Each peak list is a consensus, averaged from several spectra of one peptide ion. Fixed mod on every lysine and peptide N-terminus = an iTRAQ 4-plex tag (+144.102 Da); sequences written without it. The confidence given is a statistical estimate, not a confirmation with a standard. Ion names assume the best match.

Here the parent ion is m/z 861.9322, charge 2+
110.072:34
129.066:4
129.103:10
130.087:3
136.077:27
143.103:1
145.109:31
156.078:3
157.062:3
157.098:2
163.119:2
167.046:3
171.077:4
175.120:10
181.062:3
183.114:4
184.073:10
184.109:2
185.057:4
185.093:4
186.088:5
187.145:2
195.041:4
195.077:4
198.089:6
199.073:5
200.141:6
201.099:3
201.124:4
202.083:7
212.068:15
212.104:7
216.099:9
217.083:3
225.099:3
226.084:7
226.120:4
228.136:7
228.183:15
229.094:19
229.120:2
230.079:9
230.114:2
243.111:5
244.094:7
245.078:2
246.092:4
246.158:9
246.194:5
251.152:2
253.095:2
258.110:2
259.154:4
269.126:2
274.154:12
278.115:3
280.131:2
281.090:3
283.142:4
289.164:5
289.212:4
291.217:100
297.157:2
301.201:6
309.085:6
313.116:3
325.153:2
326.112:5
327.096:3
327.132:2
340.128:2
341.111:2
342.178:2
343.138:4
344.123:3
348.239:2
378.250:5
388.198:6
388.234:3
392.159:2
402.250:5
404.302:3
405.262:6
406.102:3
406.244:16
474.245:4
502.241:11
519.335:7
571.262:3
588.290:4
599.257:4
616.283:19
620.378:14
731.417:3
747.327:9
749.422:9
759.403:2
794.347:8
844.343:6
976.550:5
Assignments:
291.217 y1+
145.109 cleaved tag
616.283 b4+
406.244 y2+
620.378 y4+
274.154 b1+
502.241 b3+
749.422 y5+
246.158 a1+
747.327 b5+
519.335 y3+
844.343 b6-NH3+
388.198 b2+
976.550 y7+
588.290 a4+
474.245 a3+
343.138 internal NNN
599.257 b4-NH3+
731.417 y5-H2O+
388.234 y2-H2O+
Peptide candidates:
#1 ENNNMNIETIDK, probability 0.99
Mods: only the fixed ones | Calculated monoisotopic mass: 1721.8498 Da | Explained intensity: 40%

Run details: The sample was taken from Plasmodium falciparum. Spectra were acquired by HCD fragmentation.